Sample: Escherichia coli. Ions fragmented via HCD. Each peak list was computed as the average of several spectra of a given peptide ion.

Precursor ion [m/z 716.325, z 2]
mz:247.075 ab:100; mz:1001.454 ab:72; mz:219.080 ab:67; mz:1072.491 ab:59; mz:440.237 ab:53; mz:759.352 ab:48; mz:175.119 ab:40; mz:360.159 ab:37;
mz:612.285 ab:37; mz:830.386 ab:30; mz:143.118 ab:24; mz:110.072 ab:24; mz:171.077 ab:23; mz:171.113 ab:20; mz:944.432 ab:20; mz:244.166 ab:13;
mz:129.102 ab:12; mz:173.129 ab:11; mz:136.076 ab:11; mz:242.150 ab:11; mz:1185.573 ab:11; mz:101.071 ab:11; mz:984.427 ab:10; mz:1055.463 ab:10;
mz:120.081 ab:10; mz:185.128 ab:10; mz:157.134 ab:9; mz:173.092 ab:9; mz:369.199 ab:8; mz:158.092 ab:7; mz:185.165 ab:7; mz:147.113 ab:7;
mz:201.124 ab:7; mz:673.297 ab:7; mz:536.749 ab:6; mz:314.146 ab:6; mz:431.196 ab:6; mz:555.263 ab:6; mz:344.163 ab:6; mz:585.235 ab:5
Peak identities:
mz,ion
110.072,immonium H
120.081,immonium F
157.134,LA-CO internal
158.092,y1-NH3
175.119,y1
185.128,LA internal
219.080,a2
242.150,LAG internal
247.075,b2
314.146,AGNA internal
360.159,b3
369.199,y3
431.196,b4
440.237,y4
536.749,y11++
555.263,y5
585.235,b6-NH3
612.285,y6
673.297,b7
759.352,y7
830.386,y8
944.432,y9
984.427,y10-NH3
1001.454,y10
1055.463,y11-NH3
1072.491,y11
1185.573,y12
Potential peptides:
- DMLAGNAFGDAGHR: very strong
PTMs: none; Elemental formula: C59H90N20O20S; Matched intensity: 82%; Backbone bonds with an ion: 11 of 13; Organism: Escherichia coli